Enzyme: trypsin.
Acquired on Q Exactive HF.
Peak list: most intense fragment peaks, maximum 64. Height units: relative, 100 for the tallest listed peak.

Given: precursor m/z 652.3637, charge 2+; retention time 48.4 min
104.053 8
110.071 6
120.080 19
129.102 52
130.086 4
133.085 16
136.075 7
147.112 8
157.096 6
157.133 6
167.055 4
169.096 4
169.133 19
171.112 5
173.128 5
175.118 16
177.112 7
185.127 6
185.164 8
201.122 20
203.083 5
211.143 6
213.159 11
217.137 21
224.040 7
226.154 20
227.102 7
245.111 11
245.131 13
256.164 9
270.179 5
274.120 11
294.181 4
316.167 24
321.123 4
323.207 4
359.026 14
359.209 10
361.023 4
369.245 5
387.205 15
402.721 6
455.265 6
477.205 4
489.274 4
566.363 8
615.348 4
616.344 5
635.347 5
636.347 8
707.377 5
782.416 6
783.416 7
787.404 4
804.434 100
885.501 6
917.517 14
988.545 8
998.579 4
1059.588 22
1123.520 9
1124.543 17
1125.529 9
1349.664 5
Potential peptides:
  LMAALPAFGSGLR | secure
Elemental formula: C59H98N16O15S; Mass error: +0.8 ppm; Matched intensity: 50%; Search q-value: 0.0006; Measured neutral mass: 1302.713 Da
Marked peaks: 175.118 y1; 489.274 y5; 636.347 y6; 707.377 y7; 804.434 y8; 402.721 y8^2; 917.517 y9; 988.545 y10; 1059.588 y11; 245.131 b2; 316.167 b3; 387.205 b4; 787.404 y8-17; 217.137 a2; 359.209 a4; 157.133 internal AL-28; 169.096 internal PA; 171.112 internal GL; 185.127 internal AL; 203.083 internal MA; 211.143 internal LP; 256.164 internal AAL; 274.120 internal MAA; 104.053 imm. M; 120.080 imm. F